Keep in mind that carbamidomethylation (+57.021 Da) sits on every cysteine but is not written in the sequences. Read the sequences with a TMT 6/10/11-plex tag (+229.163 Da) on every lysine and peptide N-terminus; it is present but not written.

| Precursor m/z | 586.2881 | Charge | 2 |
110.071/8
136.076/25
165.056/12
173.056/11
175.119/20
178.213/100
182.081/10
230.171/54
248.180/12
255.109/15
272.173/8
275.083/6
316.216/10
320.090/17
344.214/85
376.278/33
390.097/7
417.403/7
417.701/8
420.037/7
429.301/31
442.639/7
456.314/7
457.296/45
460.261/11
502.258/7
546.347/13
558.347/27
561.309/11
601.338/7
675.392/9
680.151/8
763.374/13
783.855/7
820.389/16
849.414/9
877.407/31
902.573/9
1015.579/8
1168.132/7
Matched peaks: y1 at 182.081; b2 at 460.261; b3 at 561.309; b5 at 763.374; b6 at 820.389; b7 at 877.407; a7 at 849.414; Imm-Y at 136.076; intact tag at 230.171
Leading candidate: TETSDGGLY - 99%
Intensity explained: 24%
Bond coverage: 6 of 8
Protein match: Titin (Ttn, A2ASS6)
Measured neutral mass: 1170.562 Da
Order not shown by the fragments: T1-E2, S4-D5

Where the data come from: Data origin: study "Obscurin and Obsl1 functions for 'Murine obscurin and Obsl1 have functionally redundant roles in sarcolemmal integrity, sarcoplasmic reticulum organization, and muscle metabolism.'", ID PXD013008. The origin of the sample is Mus musculus. The sample: run type: fraction series; material: soleus muscle. Enzyme used for proteolysis: trypsin. Fragmentation: HCD; instrument: LTQ Orbitrap Elite.